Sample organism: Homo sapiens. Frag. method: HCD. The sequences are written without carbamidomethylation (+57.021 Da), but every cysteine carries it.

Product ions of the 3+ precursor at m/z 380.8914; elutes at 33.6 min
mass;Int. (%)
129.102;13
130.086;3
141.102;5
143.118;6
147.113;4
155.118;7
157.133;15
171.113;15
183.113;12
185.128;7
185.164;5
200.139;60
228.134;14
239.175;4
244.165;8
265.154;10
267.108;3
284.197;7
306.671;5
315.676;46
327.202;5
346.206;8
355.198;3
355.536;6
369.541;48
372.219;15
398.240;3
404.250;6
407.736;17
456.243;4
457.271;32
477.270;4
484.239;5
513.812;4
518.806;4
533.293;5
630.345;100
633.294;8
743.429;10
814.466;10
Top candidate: NLVAIPEKEK
Confidence: confident, 99%
PTMs: none; Molecular formula: C51H89N13O16; Error: -2.3 ppm; Bond coverage: 8 of 9; Protein match: bMERB domain-containing protein 1 (BMERB1, Q96MC5); Position in protein: 96-105; Measured neutral mass: 1139.652 Da
Annotation: 147.11 = y(1) | 404.25 = y(3) | 533.29 = y(4) | 630.35 = y(5) | 315.68 = y(5)++ | 743.43 = y(6) | 372.22 = y(6)++ | 814.47 = y(7) | 407.74 = y(7)++ | 457.27 = y(8)++ | 513.81 = y(9)++ | 228.13 = b(2) | 327.20 = b(3) | 398.24 = b(4) | 129.10 = y(1)-H2O | 130.09 = y(1)-NH3 | 306.67 = y(5)-H2O++ | 200.14 = a(2) | 143.12 = internal VA-CO | 157.13 = internal AI-CO | 171.11 = internal VA | 185.13 = internal AI | 284.20 = internal LVA | 355.20 = internal PEK | 484.24 = internal PEKE